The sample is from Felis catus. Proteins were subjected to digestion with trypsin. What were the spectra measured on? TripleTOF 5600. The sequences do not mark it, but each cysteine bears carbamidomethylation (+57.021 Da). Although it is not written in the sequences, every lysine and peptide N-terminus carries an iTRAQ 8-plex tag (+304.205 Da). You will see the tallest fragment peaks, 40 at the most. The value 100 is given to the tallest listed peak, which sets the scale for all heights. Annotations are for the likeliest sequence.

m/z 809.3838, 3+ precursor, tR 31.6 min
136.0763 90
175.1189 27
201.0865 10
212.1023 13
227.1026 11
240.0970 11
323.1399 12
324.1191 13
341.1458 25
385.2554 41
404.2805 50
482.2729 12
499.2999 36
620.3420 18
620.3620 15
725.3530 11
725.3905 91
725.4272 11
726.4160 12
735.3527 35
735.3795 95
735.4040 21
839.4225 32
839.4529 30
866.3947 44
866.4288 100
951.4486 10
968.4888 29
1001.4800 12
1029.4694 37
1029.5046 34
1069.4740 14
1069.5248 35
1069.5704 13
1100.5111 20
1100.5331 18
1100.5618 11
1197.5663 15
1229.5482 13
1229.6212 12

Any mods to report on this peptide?
None to report.

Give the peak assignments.
136.0763 = Imm-Y; 175.1189 = y1; 201.0865 = internal AE; 212.1023 = internal NP; 227.1026 = internal PE; 341.1458 = internal ENP; 385.2554 = y3; 404.2805 = b1; 482.2729 = y4-NH3; 499.2999 = y4; 620.3620 = b3; 725.3905 = y6; 735.3795 = b4; 839.4225 = y7; 866.4288 = b5; 951.4486 = y8-NH3; 968.4888 = y8; 1029.4694 = b6; 1069.5248 = y9; 1100.5331 = b7; 1197.5663 = y10; 1229.5482 = b8

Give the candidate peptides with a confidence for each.
VTDDMYAEQTENPENPLR
Probability correct: 99%